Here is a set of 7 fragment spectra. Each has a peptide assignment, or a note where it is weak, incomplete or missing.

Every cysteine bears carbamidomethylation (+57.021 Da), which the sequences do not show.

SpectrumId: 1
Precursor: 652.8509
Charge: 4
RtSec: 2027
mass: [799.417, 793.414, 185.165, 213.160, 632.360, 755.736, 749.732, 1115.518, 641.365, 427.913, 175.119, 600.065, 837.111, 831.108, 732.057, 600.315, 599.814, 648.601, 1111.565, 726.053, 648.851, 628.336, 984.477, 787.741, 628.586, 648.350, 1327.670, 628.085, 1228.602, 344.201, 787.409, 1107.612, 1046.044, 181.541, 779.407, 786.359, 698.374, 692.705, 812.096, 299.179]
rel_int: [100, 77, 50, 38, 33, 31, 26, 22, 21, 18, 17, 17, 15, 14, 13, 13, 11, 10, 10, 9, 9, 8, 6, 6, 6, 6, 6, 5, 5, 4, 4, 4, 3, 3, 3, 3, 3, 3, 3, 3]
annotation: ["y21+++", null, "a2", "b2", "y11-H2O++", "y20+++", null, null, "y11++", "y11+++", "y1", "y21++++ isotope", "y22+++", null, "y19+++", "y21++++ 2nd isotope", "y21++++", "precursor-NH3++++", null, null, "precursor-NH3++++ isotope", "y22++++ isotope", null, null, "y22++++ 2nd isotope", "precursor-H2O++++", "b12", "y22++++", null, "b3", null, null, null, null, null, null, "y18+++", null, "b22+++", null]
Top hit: VLMATNRPDTLDPALMRPGRLDR
Estimated confidence: 90%
Also possible: n/a
Theoretical neutral mass: 2607.3737 Da; Precursor error: +0.3 ppm; Explained intensity: 69%; Cleavages seen: 7 of 22; Source protein: 26S proteasome regulatory subunit 7 (PSMC2, P35998); Protein's organism: Homo sapiens; Observed mass: 2607.374 Da; Order not fixed by the main ion series: N6-D12, P13-D22

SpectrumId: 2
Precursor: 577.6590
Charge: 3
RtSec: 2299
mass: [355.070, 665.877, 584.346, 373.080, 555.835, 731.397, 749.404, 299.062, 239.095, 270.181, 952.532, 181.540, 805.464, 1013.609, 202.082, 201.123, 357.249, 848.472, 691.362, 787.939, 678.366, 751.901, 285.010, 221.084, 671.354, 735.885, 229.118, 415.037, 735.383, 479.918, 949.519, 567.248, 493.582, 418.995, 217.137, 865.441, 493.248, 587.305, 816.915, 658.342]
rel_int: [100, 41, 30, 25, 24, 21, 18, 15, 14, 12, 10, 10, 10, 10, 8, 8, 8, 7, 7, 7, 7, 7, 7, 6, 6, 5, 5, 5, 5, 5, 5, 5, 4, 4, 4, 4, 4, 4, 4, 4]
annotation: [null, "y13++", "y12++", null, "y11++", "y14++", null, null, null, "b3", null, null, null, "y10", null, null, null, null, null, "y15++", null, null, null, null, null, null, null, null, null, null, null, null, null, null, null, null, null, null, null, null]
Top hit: GVLMYGPPGTGKTLLAR
Estimated confidence: 90%
Also possible: n/a
Theoretical neutral mass: 1729.9549 Da; Precursor error: +0.1 ppm; Explained intensity: 30%; Cleavages seen: 6 of 16; Source protein: 26S proteasome regulatory subunit 6A (PSMC3, P17980); Protein's organism: Homo sapiens; Observed mass: 1729.955 Da; Order not fixed by the main ion series: G1-V2, P8-R17

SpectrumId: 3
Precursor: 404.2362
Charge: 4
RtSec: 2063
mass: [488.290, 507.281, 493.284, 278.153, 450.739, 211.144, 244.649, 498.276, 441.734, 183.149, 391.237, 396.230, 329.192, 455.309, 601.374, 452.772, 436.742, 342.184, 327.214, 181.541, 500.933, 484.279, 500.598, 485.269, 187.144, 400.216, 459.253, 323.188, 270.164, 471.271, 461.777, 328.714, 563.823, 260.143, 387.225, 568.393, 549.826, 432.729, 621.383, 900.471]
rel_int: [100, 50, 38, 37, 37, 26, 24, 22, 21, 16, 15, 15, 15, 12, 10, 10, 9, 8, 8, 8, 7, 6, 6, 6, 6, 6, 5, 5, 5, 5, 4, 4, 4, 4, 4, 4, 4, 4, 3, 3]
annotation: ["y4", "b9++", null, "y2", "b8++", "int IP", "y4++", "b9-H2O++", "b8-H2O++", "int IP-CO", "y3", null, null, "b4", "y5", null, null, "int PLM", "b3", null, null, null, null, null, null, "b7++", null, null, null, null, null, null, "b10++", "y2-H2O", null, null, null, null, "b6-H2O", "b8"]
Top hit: RGLKPSCTIIPLMK
Estimated confidence: 99%
Also possible: n/a
Theoretical neutral mass: 1612.9157 Da; Precursor error: +0.0 ppm; Explained intensity: 71%; Cleavages seen: 8 of 13; Source protein: Fatty acid synthase (FASN, P49327); Protein's organism: Homo sapiens; Observed mass: 1612.916 Da; Order not fixed by the main ion series: R1-L3, P5-C7, M13-K14

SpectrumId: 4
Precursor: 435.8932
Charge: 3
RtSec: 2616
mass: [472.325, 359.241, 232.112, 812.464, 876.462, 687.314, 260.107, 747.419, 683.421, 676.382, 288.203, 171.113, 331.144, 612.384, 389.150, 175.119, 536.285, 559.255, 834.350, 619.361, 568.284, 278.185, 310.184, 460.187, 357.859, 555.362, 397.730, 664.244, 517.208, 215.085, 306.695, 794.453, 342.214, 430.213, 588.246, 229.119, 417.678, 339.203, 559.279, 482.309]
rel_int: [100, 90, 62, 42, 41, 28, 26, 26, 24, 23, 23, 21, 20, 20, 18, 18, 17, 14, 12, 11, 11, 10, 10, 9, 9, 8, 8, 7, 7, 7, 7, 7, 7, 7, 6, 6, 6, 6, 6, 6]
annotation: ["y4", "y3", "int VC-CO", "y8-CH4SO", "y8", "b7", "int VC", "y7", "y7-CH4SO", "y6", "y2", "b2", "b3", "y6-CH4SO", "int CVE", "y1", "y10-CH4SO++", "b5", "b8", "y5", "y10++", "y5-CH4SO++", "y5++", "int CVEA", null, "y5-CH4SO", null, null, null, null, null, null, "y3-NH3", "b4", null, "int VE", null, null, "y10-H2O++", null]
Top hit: AVCVEAGM[Oxidation]IALR
Estimated confidence: 99%
Also possible: n/a
Theoretical neutral mass: 1304.6581 Da; Precursor error: -0.2 ppm; Explained intensity: 90%; Cleavages seen: 10 of 11; Source protein: 26S proteasome regulatory subunit 6A (PSMC3, P17980); Protein's organism: Homo sapiens; Observed mass: 1304.658 Da; Order not fixed by the main ion series: A1-V2

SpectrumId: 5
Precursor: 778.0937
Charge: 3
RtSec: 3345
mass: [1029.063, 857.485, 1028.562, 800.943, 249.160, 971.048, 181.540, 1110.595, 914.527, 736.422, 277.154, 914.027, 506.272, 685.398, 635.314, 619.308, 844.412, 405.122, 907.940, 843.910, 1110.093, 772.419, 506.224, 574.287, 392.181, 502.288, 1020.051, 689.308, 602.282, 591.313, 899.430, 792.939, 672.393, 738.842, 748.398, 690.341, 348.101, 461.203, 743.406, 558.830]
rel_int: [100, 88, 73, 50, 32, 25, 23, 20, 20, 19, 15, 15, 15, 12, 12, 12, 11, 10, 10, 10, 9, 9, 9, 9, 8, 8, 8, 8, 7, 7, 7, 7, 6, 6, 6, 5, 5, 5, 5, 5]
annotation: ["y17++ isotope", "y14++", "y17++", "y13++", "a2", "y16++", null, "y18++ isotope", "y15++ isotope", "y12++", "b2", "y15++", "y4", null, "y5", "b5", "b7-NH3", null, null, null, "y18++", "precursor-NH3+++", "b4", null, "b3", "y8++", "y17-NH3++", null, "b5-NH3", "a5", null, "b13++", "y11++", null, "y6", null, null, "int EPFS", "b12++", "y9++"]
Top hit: LYDNLLEQNLIRVIEPFSR
Estimated confidence: 99%
Also possible: n/a
Theoretical neutral mass: 2331.2587 Da; Precursor error: +0.3 ppm; Explained intensity: 85%; Cleavages seen: 14 of 18; Source protein: 26S proteasome non-ATPase regulatory subunit 11 (PSMD11, O00231); Protein's organism: Homo sapiens; Observed mass: 2331.259 Da; Order not fixed by the main ion series: N9-L10, P16-R19

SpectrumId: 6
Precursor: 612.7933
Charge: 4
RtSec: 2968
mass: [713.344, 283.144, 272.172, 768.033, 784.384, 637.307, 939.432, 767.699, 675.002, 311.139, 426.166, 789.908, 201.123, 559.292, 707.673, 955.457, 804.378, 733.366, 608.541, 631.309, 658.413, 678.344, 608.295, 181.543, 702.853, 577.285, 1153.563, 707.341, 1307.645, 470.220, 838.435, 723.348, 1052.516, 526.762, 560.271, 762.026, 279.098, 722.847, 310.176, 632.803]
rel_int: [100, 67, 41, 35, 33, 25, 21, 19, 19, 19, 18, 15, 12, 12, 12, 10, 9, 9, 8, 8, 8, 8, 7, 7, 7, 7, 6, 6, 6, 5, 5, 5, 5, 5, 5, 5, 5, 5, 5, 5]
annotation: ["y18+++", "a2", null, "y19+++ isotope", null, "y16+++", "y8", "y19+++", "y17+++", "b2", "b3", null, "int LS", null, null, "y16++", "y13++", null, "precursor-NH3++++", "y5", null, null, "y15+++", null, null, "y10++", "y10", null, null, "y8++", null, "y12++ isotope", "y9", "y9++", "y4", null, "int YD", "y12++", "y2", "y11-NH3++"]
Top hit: FYDLSSKYYQTIGNHASYYK
Estimated confidence: 99%
Also possible: n/a
Theoretical neutral mass: 2447.1434 Da; Precursor error: +0.3 ppm; Explained intensity: 72%; Cleavages seen: 13 of 19; Source protein: 26S proteasome non-ATPase regulatory subunit 13 (PSMD13, Q9UNM6); Protein's organism: Homo sapiens; Observed mass: 2447.144 Da; Order not fixed by the main ion series: S6-K7, Y9-Q10, G13-H15, S17-Y18, Y19-K20

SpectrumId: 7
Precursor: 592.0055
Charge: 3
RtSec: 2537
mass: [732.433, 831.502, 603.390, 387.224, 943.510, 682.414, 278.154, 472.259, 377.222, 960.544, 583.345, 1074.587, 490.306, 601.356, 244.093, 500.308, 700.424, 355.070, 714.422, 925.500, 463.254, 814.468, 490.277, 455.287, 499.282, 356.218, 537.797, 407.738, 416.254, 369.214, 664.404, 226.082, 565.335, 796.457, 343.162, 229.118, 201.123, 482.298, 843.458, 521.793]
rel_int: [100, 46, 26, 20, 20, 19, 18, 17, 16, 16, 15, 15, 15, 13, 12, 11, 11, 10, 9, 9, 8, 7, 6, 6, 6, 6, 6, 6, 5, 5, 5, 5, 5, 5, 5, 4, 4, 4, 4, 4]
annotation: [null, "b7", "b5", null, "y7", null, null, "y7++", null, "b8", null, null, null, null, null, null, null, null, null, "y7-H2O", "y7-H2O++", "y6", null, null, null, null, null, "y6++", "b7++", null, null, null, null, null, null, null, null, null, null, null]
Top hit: KTILFIDEIHRFNK
Estimated confidence: 60%
Also possible: n/a
Observed mass: 1772.995 Da

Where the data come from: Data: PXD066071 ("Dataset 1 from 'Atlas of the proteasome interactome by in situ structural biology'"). Organism of origin: Homo sapiens. In situ photo-crosslinking (SDA, UV) of HCT116 cells with a tagged proteasome subunit, followed by pull-down and crosslinking mass spectrometry to map proteasome interactions. These runs are size-exclusion fractions of enriched crosslinked peptides from the 26S proteasome, measured with a BoxCar method. Digestion enzyme: trypsin. Spectra were acquired on Orbitrap Eclipse.